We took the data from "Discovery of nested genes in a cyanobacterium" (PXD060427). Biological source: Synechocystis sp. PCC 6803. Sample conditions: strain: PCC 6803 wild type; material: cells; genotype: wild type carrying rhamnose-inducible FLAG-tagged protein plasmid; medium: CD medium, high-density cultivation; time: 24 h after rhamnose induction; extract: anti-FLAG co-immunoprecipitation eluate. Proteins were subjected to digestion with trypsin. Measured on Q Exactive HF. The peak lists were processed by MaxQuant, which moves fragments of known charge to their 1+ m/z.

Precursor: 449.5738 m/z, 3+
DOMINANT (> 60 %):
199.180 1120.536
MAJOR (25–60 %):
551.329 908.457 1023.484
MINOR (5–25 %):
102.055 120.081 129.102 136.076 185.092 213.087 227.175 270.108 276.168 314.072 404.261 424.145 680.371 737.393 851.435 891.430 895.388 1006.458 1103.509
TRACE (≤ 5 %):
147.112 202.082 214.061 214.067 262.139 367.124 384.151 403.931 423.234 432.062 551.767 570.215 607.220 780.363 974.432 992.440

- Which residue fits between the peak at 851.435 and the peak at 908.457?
  Taking the difference yields 57.022, in agreement with glycine (G), residue mass 57.021.

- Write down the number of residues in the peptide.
  Its length is 12 residues.

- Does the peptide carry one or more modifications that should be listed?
  No, none.

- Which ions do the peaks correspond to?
  147.112 (y1 +K); 404.261 (y3 +TR); 551.329 (y4 +F); 276.168 (y4^2); 680.371 (y5 +E); 737.393 (y6 +G); 851.435 (y7 +N); 908.457 (y8 +G); 1023.484 (y9 +D); 1120.536 (y10 +P); 227.175 (b2 +LL); 129.102 (y1-H2O); 891.430 (y8-NH3); 1006.458 (y9-NH3); 1103.509 (y10-NH3); 551.767 (y10-H2O^2); 199.180 (a2); 185.092 (internal PD-CO); 213.087 (internal PD); 270.108 (internal PDG); 384.151 (internal PDGN); 570.215 (internal PDGNGE); 102.055 (imm. E); 120.081 (imm. F)

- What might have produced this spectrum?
  LLPDGNGEFTRK (99%)

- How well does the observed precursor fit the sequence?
  A theoretical m/z of 449.5736 puts the error at +0.4 ppm.

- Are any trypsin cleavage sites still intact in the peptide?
  Yes, 1: after R11.